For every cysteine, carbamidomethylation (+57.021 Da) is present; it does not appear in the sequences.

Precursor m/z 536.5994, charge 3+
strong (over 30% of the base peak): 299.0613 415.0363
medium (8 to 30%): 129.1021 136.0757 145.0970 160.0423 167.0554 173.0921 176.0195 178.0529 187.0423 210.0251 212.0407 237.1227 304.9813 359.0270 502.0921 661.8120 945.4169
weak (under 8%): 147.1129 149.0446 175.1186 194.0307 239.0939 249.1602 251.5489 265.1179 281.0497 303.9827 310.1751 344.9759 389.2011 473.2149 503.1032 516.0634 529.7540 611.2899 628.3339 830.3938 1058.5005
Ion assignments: Y immonium = 136.0757, a_2 = 145.0970, b_2 = 173.0921, y_1 = 175.1186, y_8++ = 473.2149, y_9++ = 529.7540, y_10++ = 611.2899, y_5 = 628.3339, y_11++ = 661.8120, y_7 = 830.3938, y_8 = 945.4169, y_9 = 1058.5005
Sequence: TALTYIDSDGKMHR
ID confidence: near certain, 98%
Elemental formula: C68H110N20O23S | Precursor error: -0.6 ppm | Share of listed intensity explained: 25% | Bonds covered: 8 of 13 | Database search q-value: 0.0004 | Taxon: Arabidopsis thaliana | Residues whose order the peaks leave open: T1-A2, S8-D9, G10-H13

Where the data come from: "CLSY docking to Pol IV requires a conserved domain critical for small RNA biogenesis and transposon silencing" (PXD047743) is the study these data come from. This sample is of Arabidopsis thaliana origin. Recorded for this sample: material: flowers, immunoprecipitated. Digestion: trypsin. The experiment used Q Exactive as its mass spectrometer.